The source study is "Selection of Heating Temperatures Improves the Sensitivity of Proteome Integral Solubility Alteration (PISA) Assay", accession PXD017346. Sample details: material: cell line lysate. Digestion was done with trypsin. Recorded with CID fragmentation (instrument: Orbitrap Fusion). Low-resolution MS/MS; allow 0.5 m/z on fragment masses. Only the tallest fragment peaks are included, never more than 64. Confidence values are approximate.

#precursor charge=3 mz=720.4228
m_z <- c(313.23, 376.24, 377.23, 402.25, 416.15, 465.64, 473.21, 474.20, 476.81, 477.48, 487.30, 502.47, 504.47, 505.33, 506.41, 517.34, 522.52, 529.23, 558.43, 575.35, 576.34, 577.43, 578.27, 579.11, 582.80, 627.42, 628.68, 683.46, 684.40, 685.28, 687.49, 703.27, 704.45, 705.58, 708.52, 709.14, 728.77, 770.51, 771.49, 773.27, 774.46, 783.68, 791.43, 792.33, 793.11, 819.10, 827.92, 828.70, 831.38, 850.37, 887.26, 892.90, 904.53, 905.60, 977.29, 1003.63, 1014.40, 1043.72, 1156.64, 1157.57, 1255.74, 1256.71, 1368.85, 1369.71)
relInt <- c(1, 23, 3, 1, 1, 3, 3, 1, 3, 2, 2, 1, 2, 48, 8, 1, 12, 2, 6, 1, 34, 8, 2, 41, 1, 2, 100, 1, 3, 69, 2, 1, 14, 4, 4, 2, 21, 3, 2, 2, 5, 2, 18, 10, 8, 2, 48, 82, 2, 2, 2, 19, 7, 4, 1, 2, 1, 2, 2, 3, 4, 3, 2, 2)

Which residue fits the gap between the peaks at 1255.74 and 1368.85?
Here the gap is 113.11, a match for leucine or isoleucine (L/I) with its residue mass of 113.08.

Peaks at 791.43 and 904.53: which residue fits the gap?
Gap: 113.10 | Match: leucine or isoleucine (L/I) | Residue mass: 113.08

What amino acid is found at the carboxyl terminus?
Lysine (K).

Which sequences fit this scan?
[TMT6plex]-TAAPTVC[Carbamidomethyl]LLVLSQAEK[TMT6plex] (99%)

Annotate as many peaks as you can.
y1 at 376.24 | y2 at 505.33 | y3 at 576.34 | y4 at 704.45 | y5 at 791.43 | y6 at 904.53 | b2 at 402.25 | b3 at 473.21 | b6 at 770.51 | b8^2 at 522.52 | b9 at 1156.64 | b9^2 at 579.11 | b10 at 1255.74 | b10^2 at 628.68 | b11 at 1368.85 | b11^2 at 685.28 | b12^2 at 728.77 | b14^2 at 827.92 | b15^2 at 892.90 | y2-H2O at 487.30 | y3-H2O at 558.43 | y5-NH3 at 774.46 | b13-H2O^2 at 783.68 | y1 M+1 at 377.23 | b3 M+1 at 474.20 | y2 M+1 at 506.41 | y3 M+1 at 577.43 | y4 M+1 at 705.58 | b6 M+1 at 771.49 | y5 M+1 at 792.33 | y6 M+1 at 905.60 | b10 M+1 at 1256.71 | b11 M+1 at 1369.71

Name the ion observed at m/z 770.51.
m/z 770.51 is labelled b6, which refers to the first 6 residues (TAAPTV), charge 1+.

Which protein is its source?
Fanconi anemia group I protein (FANCI, Q9NVI1), residues 1079 to 1094.

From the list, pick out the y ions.
y1, y2, y3, y4, y5 and y6.